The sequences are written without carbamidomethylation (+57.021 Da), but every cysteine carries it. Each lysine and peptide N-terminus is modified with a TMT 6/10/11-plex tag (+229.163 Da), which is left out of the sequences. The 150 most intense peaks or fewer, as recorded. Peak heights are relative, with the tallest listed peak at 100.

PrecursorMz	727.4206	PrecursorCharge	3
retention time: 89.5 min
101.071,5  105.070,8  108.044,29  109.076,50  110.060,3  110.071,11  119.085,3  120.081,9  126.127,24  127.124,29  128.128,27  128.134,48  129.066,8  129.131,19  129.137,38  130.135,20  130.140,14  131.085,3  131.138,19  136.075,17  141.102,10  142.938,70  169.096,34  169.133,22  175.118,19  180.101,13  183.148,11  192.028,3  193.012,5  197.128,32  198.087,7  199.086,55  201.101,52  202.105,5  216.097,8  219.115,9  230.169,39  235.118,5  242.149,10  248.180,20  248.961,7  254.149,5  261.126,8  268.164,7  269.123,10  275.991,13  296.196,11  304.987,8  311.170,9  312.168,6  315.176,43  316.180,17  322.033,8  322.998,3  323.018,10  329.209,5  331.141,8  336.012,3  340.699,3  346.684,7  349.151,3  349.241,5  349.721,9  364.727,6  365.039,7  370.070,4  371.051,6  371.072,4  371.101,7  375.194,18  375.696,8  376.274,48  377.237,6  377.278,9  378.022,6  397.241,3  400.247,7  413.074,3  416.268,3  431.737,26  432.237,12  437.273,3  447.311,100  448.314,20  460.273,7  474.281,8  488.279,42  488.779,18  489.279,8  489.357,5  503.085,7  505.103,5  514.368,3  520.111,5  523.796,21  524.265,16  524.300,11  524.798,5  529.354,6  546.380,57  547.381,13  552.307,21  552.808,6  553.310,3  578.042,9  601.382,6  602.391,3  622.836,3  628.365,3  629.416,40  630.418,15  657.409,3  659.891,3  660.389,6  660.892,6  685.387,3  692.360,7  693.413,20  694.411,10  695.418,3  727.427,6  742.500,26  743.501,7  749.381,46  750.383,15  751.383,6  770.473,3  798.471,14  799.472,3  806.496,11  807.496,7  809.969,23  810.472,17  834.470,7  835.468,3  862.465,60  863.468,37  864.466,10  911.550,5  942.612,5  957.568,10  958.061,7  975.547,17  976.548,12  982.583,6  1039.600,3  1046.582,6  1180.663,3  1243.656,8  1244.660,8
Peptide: FM[Oxidation]PAGLIAGASLLM[Oxidation]VAK
Est. probability: 0.99
Next best: none found
Modifications: oxidation on M2 and oxidation on M14
Monoisotopic mass: 2179.2515 Da
Precursor mass error: -5.3 ppm
Explained intensity: 47%
Bond coverage: 11 of 16
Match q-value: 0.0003
From protein: Transmembrane protein 14C (Tmem14c, Q9CQN6)
Organism: Mus musculus
Stretches of unproven order: M2-A4, G9-L12
Peak assignments: 120.081 (immonium F); 126.127 (reporter); 127.124 (reporter); 128.128 (reporter); 128.134 (reporter); 129.131 (reporter); 129.137 (reporter); 130.135 (reporter); 130.140 (reporter); 131.138 (reporter); 198.087 (internal GAS-H2O); 216.097 (internal GAS); 230.169 (tag ion); 242.149 (internal AGL); 349.241 (a1); 376.274 (y1); 377.237 (b1); 377.278 (y1 13C); 447.311 (y2); 448.314 (y2 13C); 460.273 (b2-CH4SO); 529.354 (y3-NH3); 546.380 (y3); 547.381 (y3 13C); 628.365 (b4-CH4SO); 629.416 (y4-CH4SO); 630.418 (y4-CH4SO 13C); 685.387 (b5-CH4SO); 692.360 (b4); 693.413 (y4); 694.411 (y4 13C); 695.418 (y4 13C2); 742.500 (y5-CH4SO); 743.501 (y5-CH4SO 13C); 749.381 (b5); 750.383 (b5 13C); 751.383 (b5 13C2); 798.471 (b6-CH4SO); 799.472 (b6-CH4SO 13C); 806.496 (y5); 807.496 (y5 13C); 834.470 (a6); 835.468 (a6 13C); 862.465 (b6); 863.468 (b6 13C); 864.466 (b6 13C2); 911.550 (b7-CH4SO); 942.612 (y7-CH4SO); 975.547 (b7); 976.548 (b7 13C); 982.583 (b8-CH4SO); 1046.582 (b8); 1243.656 (b11-H2O); 1244.660 (b11-H2O 13C)

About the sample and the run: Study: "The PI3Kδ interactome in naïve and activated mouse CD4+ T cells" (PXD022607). The sample was prepared from Mus musculus. Digestion: trypsin. Fragmentation by HCD; spectra measured on Q Exactive Plus.